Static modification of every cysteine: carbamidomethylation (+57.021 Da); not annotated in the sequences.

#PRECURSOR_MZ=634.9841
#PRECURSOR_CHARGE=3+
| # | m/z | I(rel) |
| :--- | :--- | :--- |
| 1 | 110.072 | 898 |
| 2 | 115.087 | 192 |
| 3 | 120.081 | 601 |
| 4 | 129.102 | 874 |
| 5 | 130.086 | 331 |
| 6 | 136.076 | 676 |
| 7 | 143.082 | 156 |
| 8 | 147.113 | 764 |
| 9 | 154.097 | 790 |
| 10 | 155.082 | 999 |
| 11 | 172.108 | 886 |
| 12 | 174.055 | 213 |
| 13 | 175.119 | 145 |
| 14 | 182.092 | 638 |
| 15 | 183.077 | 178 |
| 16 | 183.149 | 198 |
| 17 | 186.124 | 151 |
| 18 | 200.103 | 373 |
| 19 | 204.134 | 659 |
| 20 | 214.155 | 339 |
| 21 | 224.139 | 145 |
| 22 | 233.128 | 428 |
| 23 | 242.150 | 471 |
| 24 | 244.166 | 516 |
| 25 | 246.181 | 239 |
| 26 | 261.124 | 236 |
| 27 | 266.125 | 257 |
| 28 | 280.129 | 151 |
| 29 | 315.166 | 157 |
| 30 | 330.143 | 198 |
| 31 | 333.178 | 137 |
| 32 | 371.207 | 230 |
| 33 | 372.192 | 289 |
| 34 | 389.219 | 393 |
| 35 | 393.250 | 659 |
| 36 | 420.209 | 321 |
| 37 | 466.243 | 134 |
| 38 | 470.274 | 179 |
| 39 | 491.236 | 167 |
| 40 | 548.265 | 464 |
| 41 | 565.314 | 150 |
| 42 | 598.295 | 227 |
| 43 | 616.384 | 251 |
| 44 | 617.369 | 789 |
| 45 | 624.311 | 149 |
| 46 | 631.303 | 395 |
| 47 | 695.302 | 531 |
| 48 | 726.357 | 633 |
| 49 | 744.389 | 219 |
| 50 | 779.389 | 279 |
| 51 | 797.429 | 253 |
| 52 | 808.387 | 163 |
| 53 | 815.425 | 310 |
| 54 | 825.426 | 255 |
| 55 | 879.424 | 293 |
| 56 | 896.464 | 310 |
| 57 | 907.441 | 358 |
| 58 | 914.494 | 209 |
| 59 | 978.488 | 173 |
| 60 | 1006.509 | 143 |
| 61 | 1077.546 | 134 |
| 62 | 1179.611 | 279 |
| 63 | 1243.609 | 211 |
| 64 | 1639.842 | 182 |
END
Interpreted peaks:
| m/z | ion |
|---|---|
| 110.072 | imm(H) |
| 129.102 | y1-H2O |
| 130.086 | y1-NH3 |
| 136.076 | imm(Y) |
| 147.113 | y1 |
| 172.108 | a2 |
| 182.092 | b2-H2O |
| 183.077 | b2-NH3 |
| 186.124 | y2-H2O |
| 200.103 | b2 |
| 204.134 | y2 |
| 233.128 | internal PY-CO |
| 261.124 | internal PY |
| 266.125 | y6-NH3^2 |
| 280.129 | b3-NH3 |
| 315.166 | y3-H2O |
| 333.178 | y3 |
| 420.209 | y4 |
| 466.243 | internal SIHQ |
| 548.265 | y6 |
| 598.295 | internal PYSIH |
| 631.303 | y7-CH4SO |
| 695.302 | y7 |
| 726.357 | internal PYSIHQ |
| 744.389 | y8-CH4SO |
| 779.389 | b7-H2O |
| 808.387 | y8 |
| 815.425 | y9-CH4SO |
| 879.424 | y9 |
| 907.441 | b8-H2O |
| 914.494 | y10-CH4SO |
| 978.488 | y10 |
| 1006.509 | b9-H2O |
| 1077.546 | b10-H2O |
| 1179.611 | y12-CH4SO |
| 1243.609 | y12 |
| 1639.842 | y16-CH4SO |
Call: QAPYSIHQVALM(ox)GASEGK
Probability correct: 0.99
Neutral mass: 1901.930 Da
Order taken from the database: Q1-A2, P3-I6, H7-Q8, G13-A14

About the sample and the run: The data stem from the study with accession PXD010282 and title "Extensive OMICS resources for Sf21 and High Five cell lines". The study covers Spodoptera frugiperda and Trichoplusia ni. The sample: strain: Sf21; material: cells; extract: tryptic peptides, high pH reversed-phase prefractionated; method: MaxQuant Andromeda peak list, HCD FTMS. The proteins were cleaved with trypsin. Multiply charged fragments may be listed at their singly charged m/z, since the data were charge-deconvoluted.